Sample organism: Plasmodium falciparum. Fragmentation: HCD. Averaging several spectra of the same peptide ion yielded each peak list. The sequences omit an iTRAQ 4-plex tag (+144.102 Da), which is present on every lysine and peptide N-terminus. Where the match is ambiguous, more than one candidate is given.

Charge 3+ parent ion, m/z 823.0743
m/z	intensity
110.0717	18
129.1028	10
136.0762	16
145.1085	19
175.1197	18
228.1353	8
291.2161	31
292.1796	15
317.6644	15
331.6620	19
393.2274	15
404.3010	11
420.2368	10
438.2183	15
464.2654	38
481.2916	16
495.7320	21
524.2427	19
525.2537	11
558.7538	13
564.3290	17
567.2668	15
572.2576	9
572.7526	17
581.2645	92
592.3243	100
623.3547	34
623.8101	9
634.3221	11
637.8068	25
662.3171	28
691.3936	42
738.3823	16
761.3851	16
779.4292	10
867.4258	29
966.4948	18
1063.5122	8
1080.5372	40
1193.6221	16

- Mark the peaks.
  175.1197: y1 +R
623.3547: y5
738.3823: y6 +D
867.4258: y7 +E
966.4948: y8 +V
1080.5372: y9 +N
1193.6221: y10 +L
525.2537: b3 +HEN
662.3171: b4 +H
331.6620: b4^2
761.3851: b5 +V
438.2183: b6^2 +N
495.7320: b7^2 +D
524.2427: b8^2 +G
581.2645: b9^2 +N
637.8068: b10^2 +L
1063.5122: y9-NH3
572.2576: b9-H2O^2
572.7526: b9-NH3^2
634.3221: a4
228.1353: int(NL)
110.0717: Imm-H
136.0762: Imm-Y
145.1085: tag ion

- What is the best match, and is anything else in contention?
  HENHVNDGNLLNVEDVYSVR
Estimated confidence: confident
Other contenders: nothing close

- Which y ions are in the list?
  y1, y5, y6, y7, y8, y9 and y10.

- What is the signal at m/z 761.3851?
  m/z 761.3851 corresponds to b5, i.e. the first 5 residues (HENHV), charge 1+.

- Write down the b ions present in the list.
  b3, b4, b5, b6, b7, b8, b9 and b10.